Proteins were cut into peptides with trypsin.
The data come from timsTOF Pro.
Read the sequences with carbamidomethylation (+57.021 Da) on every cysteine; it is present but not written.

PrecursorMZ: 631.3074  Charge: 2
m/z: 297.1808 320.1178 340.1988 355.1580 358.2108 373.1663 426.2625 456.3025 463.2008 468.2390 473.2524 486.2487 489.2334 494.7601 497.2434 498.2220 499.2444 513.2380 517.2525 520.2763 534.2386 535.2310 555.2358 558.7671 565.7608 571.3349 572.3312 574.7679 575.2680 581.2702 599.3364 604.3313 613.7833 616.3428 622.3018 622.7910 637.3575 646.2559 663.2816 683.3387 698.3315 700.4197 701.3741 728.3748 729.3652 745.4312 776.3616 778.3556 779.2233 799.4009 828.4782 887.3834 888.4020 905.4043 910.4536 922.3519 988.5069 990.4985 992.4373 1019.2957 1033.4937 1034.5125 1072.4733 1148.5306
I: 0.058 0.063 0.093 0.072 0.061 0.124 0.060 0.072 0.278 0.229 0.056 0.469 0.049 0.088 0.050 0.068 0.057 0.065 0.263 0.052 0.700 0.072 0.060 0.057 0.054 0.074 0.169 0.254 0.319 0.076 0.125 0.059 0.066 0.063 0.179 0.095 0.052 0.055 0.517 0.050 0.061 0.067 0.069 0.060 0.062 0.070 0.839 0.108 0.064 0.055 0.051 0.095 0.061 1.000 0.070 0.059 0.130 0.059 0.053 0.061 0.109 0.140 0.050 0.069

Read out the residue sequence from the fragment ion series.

The neutral mass of the precursor (m/z 631.3074, 2+) is 1260.600 Da.

Beginning at water plus a proton (19.018), read the y ions from the C-terminus:
y 463.2008: +444.1830 = an open gap
y 534.2386: +71.0378 = A
y 663.2816: +129.0430 = E
y 776.3616: +113.0800 = L/I
y 905.4043: +129.0427 = E
y 1033.4937: +128.0894 = K
y 1148.5306: +115.0369 = D
The last y ion falls 113.08 short of MH+, which corresponds to L/I

b ions: N-terminus first, starting mass one proton (1.007):
b 486.2487: +485.2414 = an open gap
b 599.3364: +113.0877 = L/I
b 728.3748: +129.0384 = E
b 799.4009: +71.0261 = A
Between the last b ion and the whole peptide (MH+ - H2O): 444.20 = an open gap

These steps get as far as LDKELEA[444.1830], leaving the gaps open. L = Leu or Ile.

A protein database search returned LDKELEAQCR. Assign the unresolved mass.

Gap 444.1830 -> QC(cam)R (444.190)
Calculated mass 1260.613 Da; observed 1260.600 Da.

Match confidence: 99%
Matched peaks: 355.1580 [int. DKE-H2O]; 373.1663 [int. DKE]; 463.2008 [y3]; 468.2390 [b4-H2O]; 486.2487 [b4]; 517.2525 [y8²⁺]; 534.2386 [y4]; 565.7608 [y9-H2O²⁺]; 571.3349 [a5]; 574.7679 [y9²⁺]; 575.2680 [y9²⁺ isotope]; 599.3364 [b5]; 622.3018 [precursor-H2O²⁺]; 622.7910 [precursor-NH3²⁺]; 646.2559 [y5-NH3]; 663.2816 [y5]; 728.3748 [b6]; 776.3616 [y6]; 799.4009 [b7]; 887.3834 [y7-H2O]; 905.4043 [y7]; 910.4536 [b8-NH3]; 1033.4937 [y8]; 1148.5306 [y9]